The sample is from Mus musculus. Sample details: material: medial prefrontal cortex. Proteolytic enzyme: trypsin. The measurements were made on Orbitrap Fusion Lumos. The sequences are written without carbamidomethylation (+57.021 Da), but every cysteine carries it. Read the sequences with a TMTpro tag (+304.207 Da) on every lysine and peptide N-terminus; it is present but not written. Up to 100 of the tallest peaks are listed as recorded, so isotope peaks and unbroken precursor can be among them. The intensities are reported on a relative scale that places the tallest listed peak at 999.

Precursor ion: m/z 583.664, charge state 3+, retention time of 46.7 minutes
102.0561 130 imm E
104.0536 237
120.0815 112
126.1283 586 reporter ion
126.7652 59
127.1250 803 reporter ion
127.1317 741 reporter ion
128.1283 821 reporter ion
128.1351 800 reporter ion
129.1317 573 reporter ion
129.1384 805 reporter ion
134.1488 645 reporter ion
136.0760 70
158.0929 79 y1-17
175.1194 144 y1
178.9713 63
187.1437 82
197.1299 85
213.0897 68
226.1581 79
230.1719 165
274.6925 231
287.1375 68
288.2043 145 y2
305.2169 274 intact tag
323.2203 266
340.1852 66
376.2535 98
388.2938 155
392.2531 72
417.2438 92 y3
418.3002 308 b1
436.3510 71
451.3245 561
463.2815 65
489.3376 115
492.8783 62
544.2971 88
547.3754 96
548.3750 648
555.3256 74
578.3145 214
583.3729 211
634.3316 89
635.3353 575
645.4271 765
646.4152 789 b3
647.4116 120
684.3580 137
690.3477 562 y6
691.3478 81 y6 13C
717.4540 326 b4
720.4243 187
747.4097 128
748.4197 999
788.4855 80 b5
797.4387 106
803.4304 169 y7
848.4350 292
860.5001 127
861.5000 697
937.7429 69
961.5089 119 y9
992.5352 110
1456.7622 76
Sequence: LIDAAGTLGTDELR - confident, 99%
Formula: C69[13C]7H130N18[15N]2O26; Theoretical neutral mass: 1747.9641 Da; Source protein: Ribosomal biogenesis protein LAS1L (Las1l, A2BE28); Position in protein: 84-97; Residues whose order the peaks leave open: I2-D3, G6-T7, G9-D11